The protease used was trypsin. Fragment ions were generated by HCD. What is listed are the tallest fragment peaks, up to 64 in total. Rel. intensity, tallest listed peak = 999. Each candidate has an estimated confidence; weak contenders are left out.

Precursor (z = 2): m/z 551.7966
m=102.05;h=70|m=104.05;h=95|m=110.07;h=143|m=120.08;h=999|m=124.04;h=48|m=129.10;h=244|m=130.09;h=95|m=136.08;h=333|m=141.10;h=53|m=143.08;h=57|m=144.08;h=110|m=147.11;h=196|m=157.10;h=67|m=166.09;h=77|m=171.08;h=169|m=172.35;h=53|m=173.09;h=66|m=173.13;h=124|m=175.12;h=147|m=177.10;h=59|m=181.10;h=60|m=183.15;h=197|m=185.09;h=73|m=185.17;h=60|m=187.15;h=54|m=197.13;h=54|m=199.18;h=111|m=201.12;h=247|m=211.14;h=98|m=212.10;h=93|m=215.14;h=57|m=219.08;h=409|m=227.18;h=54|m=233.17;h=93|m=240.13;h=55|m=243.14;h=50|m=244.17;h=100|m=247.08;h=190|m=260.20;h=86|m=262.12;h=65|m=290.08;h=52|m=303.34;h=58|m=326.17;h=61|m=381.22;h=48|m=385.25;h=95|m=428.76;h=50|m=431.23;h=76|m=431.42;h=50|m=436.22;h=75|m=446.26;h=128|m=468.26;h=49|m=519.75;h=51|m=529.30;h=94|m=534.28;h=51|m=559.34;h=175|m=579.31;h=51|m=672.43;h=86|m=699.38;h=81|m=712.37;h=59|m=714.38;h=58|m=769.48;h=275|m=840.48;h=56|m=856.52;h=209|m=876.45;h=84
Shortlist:
- DMSPILGELK (very high)
Theoretical neutral mass: 1101.5740 Da
Mass error: +4.2 ppm
Matched intensity: 32%
Cleavages seen: 7 of 9
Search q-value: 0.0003
Neutral mass: 1101.579 Da
Residues whose order the peaks leave open: D1-M2, G7-E8
Identified fragments: Imm-E (102.05), Imm-M (104.05), y1-H2O+ (129.10), y1-NH3+ (130.09), y1+ (147.11), a2+ (219.08), b2+ (247.08), y2+ (260.20), y7++ (385.25), y8++ (428.76), y4+ (446.26), y5+ (559.34), y6+ (672.43), y7+ (769.48), y8+ (856.52)